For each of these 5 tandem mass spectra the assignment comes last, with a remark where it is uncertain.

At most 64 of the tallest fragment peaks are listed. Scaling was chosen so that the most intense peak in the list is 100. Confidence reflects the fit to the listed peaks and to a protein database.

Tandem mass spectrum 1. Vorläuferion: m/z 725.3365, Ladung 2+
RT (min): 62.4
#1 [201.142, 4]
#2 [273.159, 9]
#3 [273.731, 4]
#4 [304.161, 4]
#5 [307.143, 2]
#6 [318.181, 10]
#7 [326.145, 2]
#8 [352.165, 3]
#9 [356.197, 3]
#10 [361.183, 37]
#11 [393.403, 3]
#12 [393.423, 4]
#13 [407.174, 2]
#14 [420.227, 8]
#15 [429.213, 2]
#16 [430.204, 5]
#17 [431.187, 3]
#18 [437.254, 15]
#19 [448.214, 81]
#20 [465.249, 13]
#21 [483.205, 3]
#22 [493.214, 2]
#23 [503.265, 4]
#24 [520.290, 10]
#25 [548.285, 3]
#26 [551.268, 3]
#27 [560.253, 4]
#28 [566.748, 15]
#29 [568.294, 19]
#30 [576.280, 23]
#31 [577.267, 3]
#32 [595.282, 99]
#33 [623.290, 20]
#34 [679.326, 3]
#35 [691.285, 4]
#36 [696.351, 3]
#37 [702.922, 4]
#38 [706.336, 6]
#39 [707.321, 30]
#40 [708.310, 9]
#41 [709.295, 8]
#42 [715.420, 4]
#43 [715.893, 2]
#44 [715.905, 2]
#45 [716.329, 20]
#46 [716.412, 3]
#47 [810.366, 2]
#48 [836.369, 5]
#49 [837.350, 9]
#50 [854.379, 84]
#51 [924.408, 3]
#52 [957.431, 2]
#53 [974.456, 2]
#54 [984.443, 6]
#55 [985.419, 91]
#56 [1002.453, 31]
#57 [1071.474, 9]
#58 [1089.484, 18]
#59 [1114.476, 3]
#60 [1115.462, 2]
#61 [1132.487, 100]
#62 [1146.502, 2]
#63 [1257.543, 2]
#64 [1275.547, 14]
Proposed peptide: FGIFMQMFSGER 0.99
Ion assignments: 304.161 is y2, 318.181 is b3, 361.183 is y3, 407.174 is internal-FMQ, 430.204 is y4-H2O, 431.187 is y4-NH3, 437.254 is a4, 448.214 is y4, 465.249 is b4, 493.214 is y8^2, 566.748 is y9^2, 577.267 is y5-H2O, 595.282 is y5, 623.290 is y10^2, 706.336 is b6-H2O, 707.321 is b6-NH3, 708.310 is y6-H2O, 709.295 is y6-NH3, 716.329 is precursor-H2O^2, 836.369 is y7-H2O, 837.350 is y7-NH3, 854.379 is y7, 974.456 is a8, 984.443 is b8-H2O, 985.419 is y8, 1002.453 is b8, 1071.474 is b9-H2O, 1089.484 is b9, 1114.476 is y9-H2O, 1115.462 is y9-NH3, 1132.487 is y9, 1146.502 is b10, 1257.543 is b11-H2O, 1275.547 is b11

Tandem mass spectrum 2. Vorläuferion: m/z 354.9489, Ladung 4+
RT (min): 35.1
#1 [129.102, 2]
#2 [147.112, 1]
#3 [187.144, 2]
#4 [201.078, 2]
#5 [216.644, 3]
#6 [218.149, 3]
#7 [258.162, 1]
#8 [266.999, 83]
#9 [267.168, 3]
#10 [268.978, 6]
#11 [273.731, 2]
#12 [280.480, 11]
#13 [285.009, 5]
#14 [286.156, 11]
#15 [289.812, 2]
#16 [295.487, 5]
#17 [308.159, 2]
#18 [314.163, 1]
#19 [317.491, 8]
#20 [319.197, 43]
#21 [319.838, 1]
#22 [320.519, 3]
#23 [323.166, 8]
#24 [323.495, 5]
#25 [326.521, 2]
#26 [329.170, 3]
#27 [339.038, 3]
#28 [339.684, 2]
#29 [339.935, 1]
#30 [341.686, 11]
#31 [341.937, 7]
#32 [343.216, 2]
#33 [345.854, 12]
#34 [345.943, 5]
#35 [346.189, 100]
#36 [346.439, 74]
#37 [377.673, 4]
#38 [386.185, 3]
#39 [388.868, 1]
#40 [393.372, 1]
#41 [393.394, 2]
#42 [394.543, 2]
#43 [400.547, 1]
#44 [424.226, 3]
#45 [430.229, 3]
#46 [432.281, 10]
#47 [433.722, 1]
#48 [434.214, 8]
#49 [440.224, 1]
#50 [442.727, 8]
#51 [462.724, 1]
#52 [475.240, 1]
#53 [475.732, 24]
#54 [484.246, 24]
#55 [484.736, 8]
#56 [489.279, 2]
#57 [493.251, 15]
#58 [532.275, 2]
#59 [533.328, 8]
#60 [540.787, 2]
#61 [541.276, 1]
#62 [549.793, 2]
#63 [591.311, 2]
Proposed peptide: KSSHHHGLTITAK 0.99
Ion assignments: 129.102 is y1-H2O, 147.112 is y1, 216.644 is y4^2, 218.149 is y2, 258.162 is y5-H2O^2, 267.168 is y5^2, 295.487 is b8^3, 319.197 is y3, 326.521 is y9^3, 329.170 is b9^3, 343.216 is y7-H2O^2, 377.673 is b7-NH3^2, 386.185 is b7^2, 400.547 is b11^3, 424.226 is b12^3, 430.229 is y12^3, 432.281 is y4, 433.722 is b8-H2O^2, 434.214 is b8-NH3^2, 440.224 is b4, 442.727 is b8^2, 484.246 is b9-H2O^2, 484.736 is b9-NH3^2, 489.279 is y9^2, 493.251 is b9^2, 533.328 is y5, 540.787 is b10-H2O^2, 541.276 is b10-NH3^2, 549.793 is b10^2, 591.311 is b11-H2O^2

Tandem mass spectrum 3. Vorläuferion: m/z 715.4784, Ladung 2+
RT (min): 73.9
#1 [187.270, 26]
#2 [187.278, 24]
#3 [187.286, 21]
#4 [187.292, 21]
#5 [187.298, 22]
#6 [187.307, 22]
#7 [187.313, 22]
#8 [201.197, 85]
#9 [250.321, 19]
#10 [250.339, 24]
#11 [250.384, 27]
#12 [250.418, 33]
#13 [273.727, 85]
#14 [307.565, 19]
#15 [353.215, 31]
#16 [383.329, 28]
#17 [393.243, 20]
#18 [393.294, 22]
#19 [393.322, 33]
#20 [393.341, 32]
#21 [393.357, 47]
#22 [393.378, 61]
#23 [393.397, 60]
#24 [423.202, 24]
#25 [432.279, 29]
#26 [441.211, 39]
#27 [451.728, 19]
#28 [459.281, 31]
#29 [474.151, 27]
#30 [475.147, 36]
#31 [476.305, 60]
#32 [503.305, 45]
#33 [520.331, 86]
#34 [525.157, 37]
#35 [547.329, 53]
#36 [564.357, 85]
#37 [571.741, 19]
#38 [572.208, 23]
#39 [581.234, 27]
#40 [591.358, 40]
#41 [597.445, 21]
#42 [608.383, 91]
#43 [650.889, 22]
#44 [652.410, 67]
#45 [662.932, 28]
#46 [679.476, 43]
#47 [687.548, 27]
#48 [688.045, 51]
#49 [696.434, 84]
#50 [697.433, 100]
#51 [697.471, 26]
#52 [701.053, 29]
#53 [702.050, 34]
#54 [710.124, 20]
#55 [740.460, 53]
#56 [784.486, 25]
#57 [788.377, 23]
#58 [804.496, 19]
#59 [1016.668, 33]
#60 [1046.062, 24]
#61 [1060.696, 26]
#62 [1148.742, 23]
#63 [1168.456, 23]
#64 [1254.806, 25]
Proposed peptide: none found

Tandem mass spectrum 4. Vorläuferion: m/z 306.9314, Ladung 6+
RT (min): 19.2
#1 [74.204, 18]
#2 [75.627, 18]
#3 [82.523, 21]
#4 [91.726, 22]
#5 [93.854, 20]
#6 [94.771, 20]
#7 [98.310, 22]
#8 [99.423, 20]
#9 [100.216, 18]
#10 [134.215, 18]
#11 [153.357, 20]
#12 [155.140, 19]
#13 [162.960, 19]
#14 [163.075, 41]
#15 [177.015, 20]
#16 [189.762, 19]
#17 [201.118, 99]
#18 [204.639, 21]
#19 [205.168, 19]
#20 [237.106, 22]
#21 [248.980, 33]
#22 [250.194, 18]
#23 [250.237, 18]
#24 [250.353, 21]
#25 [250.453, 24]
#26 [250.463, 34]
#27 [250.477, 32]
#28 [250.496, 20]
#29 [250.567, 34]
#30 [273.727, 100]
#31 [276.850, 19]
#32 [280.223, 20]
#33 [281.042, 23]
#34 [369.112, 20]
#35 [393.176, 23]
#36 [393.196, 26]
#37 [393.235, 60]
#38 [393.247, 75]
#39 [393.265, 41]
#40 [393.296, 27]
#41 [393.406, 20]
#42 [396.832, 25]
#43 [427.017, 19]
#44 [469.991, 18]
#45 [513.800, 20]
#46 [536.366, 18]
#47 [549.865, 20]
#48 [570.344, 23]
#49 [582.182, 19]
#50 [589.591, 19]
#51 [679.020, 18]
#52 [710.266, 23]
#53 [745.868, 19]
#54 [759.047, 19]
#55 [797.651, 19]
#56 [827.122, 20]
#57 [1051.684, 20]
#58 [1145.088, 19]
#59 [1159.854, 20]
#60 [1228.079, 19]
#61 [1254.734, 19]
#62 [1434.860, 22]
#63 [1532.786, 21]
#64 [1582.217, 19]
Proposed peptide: unidentified

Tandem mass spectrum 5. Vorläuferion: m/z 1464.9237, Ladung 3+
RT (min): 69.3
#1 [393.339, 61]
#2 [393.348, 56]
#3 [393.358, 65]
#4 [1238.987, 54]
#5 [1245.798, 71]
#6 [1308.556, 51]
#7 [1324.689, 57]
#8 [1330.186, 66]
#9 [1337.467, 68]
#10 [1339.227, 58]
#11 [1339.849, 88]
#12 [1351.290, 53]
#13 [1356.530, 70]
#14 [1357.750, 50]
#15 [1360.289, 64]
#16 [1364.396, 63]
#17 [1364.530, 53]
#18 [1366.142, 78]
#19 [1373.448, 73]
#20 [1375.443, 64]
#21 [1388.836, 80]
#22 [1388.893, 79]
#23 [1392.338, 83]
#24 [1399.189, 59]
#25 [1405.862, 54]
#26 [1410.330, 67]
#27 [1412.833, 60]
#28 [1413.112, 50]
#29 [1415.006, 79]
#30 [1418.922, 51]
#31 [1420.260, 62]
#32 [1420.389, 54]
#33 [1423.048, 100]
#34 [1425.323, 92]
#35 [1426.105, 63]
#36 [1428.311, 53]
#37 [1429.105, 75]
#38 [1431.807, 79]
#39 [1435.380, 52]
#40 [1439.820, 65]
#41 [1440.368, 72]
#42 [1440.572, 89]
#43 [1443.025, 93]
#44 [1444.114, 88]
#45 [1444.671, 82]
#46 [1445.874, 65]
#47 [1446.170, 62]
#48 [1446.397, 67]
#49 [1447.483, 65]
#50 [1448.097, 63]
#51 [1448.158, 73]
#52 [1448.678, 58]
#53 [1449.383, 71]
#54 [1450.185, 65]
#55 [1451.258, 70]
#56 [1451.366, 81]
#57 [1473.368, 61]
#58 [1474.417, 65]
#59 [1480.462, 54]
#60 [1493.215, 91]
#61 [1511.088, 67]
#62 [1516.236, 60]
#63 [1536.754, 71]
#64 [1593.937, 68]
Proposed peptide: no confident match

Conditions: Sample from Mus musculus. The peptides result from digestion with trypsin. MS/MS on LTQ Orbitrap, fragmentation by CID.